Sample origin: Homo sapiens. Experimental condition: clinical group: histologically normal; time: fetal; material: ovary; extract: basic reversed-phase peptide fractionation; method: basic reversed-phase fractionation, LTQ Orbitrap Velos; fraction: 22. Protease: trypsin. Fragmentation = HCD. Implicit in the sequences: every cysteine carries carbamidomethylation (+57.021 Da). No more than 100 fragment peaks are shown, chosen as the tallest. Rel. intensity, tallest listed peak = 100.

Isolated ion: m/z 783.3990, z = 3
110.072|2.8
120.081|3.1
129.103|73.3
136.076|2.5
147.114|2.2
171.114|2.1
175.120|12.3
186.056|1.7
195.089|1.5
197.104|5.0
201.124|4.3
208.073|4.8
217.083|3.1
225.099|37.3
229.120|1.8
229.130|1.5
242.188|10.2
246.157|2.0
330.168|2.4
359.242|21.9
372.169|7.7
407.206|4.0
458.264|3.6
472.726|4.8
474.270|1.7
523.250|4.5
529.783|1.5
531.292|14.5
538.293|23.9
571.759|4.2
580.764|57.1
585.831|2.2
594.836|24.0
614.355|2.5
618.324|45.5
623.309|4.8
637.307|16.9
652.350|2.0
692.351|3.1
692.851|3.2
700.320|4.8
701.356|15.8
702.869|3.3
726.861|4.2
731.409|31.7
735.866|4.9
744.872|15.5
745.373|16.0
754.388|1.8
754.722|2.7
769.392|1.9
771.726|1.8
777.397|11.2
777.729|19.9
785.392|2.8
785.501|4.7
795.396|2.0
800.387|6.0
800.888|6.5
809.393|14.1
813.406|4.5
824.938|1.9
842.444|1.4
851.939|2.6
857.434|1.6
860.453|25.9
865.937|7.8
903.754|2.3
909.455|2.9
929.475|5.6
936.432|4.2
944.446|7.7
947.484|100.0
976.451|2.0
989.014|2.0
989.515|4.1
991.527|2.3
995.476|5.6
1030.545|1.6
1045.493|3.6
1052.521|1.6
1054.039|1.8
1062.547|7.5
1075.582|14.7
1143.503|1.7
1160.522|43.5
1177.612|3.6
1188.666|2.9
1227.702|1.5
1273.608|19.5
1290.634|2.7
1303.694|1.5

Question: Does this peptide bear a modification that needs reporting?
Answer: None to report.

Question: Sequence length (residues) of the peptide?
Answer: It has 21 residues.

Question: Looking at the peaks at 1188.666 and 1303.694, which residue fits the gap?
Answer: Difference 115.028, in line with aspartate (D) (residue mass 115.027).

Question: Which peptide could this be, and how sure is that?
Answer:
1. SHFGRDLMTDLKSEISGDLAR | very strong, 99%

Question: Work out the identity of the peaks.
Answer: 175.12 y1, 246.16 y2, 359.24 y3, 474.27 y4, 531.29 y5, 618.32 y6, 731.41 y7, 860.45 y8, 947.48 y9, 1075.58 y10, 538.29 y10^2, 1188.67 y11, 594.84 y11^2, 1303.69 y12, 652.35 y12^2, 702.87 y13^2, 824.94 y15^2, 989.01 y18^2, 1062.55 y19^2, 754.39 y20^3, 225.10 b2, 372.17 b3, 700.32 b6, 813.41 b7, 407.21 b7^2, 944.45 b8, 472.73 b8^2, 1045.49 b9, 523.25 b9^2, 1160.52 b10, 580.76 b10^2, 1273.61 b11, 637.31 b11^2, 701.36 b12^2, 744.87 b13^2, 809.39 b14^2, 865.94 b15^2, 909.46 b16^2, 995.48 b18^2, 229.13 y2-NH3, 842.44 y8-H2O, 929.48 y9-H2O, 529.78 y10-NH3^2, 585.83 y11-H2O^2, 1054.04 y19-NH3^2, 795.40 b7-H2O, 1143.50 b10-NH3, 571.76 b10-H2O^2, 692.35 b12-H2O^2, 735.87 b13-H2O^2, 800.39 b14-H2O^2, 197.10 a2, 777.40 parent-H2O^3, 777.73 parent-NH3^3, 201.12 int. IS, 217.08 int. TD, 229.12 int. DL, 242.19 int. LK, 330.17 int. TDL, 458.26 int. TDLK, 110.07 imm(H), 120.08 imm(F), 692.85 b12-H2O^2 iso1, 745.37 b13^2 iso1, 754.72 y20^3 iso1, 800.89 b14-H2O^2 iso1, 989.52 y18^2 iso1